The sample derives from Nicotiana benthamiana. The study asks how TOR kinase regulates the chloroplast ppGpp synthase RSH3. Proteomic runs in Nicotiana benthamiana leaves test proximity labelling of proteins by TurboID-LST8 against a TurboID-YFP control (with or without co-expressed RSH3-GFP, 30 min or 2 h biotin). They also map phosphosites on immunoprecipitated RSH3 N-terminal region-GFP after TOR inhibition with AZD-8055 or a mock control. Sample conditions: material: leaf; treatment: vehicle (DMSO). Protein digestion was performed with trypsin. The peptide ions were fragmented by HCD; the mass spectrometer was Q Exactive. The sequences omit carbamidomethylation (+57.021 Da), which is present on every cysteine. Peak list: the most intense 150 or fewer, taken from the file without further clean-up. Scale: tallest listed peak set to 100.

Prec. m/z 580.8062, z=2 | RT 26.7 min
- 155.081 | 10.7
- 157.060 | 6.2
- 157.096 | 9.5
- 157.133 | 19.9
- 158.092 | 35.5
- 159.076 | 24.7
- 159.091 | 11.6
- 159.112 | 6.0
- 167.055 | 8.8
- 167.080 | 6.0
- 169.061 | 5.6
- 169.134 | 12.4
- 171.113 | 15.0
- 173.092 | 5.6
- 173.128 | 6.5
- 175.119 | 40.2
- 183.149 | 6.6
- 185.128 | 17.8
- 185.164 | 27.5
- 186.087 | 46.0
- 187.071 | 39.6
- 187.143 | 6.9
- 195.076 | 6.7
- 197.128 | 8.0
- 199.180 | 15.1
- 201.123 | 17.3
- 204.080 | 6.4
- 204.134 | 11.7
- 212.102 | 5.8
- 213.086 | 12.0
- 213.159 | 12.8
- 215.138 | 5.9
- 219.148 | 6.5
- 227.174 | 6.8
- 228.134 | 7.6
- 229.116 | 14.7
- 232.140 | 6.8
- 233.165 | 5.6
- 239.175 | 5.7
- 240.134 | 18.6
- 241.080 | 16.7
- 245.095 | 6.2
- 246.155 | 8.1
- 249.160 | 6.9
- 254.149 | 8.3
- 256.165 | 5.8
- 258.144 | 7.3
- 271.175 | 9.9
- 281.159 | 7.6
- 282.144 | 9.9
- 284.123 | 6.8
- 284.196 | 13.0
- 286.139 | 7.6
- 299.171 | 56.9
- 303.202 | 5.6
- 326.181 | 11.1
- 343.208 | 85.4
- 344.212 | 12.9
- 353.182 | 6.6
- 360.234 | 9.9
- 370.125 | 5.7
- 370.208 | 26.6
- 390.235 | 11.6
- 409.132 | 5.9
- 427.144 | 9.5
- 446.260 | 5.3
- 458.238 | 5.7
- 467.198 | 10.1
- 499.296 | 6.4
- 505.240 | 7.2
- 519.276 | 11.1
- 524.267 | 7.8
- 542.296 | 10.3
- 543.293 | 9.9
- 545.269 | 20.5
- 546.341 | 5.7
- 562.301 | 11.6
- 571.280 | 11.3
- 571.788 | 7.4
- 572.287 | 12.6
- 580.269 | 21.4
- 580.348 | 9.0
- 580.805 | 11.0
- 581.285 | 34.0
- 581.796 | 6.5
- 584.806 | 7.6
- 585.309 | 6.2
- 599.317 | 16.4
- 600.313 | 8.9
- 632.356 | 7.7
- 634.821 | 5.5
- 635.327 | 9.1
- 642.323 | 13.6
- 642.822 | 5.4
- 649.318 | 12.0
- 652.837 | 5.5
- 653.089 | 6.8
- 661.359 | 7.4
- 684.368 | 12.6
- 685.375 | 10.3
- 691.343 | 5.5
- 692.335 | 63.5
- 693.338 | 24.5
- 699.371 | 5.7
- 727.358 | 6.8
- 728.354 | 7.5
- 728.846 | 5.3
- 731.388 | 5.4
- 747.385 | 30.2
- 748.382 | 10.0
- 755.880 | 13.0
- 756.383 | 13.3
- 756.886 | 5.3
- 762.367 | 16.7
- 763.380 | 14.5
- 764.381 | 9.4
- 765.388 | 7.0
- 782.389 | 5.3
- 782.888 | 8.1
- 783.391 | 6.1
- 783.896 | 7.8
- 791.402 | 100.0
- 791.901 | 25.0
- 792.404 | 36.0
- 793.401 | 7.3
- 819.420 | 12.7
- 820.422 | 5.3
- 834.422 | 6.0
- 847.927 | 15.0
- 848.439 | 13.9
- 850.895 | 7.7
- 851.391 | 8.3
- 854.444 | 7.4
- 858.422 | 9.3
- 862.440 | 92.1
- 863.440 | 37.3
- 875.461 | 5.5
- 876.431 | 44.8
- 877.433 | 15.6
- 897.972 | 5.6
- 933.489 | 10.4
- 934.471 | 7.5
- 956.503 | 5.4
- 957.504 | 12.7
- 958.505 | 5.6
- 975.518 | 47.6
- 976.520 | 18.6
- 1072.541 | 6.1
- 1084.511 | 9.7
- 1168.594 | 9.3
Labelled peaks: 791.402 y_7 | 862.440 y_8 | 343.208 y_3 | 692.335 y_6 | 299.171 b_3 | 975.518 y_9 | 186.087 b_2 | 175.119 y_1 | 863.440 y_8 iso1 | 792.404 y_7 iso1 | 158.092 a_2 | 370.208 b_4 | 693.338 y_6 iso1 | 545.269 y_5 | 157.133 internal-AL-CO | 976.520 y_9 iso1 | 185.128 internal-AL | 599.317 b_6-NH3 | 171.113 internal-AV | 284.196 internal-LAV | 344.212 y_3 iso1 | 572.287 precursor-NH3 2+ | 213.086 internal-DP | 326.181 y_3-NH3 | 580.805 precursor 2+ | 282.144 b_3-NH3 | 271.175 a_3 | 246.155 y_2 | 281.159 b_3-H2O | 793.401 y_7 iso2 | 284.123 internal-DPA | 353.182 b_4-NH3 | 256.165 internal-ALA | 458.238 y_4 | 169.061 b_2-NH3
Shortlist:
1. NALAVFSDPAR	0.99
Mods: none
Monoisotopic mass: 1159.5986 Da
Error: -0.6 ppm
Intensity explained: 45%
Residues the ladder does not order: N1-A2